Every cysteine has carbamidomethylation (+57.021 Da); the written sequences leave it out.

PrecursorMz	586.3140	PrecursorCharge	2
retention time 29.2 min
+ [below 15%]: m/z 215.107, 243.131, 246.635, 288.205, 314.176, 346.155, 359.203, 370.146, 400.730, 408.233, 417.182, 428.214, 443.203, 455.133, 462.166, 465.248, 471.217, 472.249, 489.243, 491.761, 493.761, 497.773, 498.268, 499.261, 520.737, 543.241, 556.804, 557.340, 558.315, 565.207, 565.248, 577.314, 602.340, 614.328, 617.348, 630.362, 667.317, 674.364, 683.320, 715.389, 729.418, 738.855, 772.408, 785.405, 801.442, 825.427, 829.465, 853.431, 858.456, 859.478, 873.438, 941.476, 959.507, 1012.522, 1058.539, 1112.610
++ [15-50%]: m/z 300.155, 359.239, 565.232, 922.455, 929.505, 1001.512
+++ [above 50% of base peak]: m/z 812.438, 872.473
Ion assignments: 929.505 [y8], 288.205 [y2], 858.456 [y7], 577.314 [parent-H2O++], 314.176 [b3], 729.418 [y6], 630.362 [y5], 443.203 [b4], 243.131 [b2], 465.248 [y8++], 1058.539 [y9]
Assignment: IEAEVNEVIR [fairly confident]
Modified residues: none
Chemical formula: C50H86N14O18
Mass error: -9.4 ppm
Matched intensity: 13%
Bonds covered: 6 of 9
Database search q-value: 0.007
Source protein: Alanine--tRNA ligase (alaS, Q9A5C1)
Species: Caulobacter vibrioides
Precursor neutral mass: 1170.613 Da

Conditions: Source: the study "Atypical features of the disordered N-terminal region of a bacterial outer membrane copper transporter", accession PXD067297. Organism: Caulobacter vibrioides NA1000. The sample: strain: NA1000; medium: PYE. Digest: trypsin. The data come from timsTOF Pro.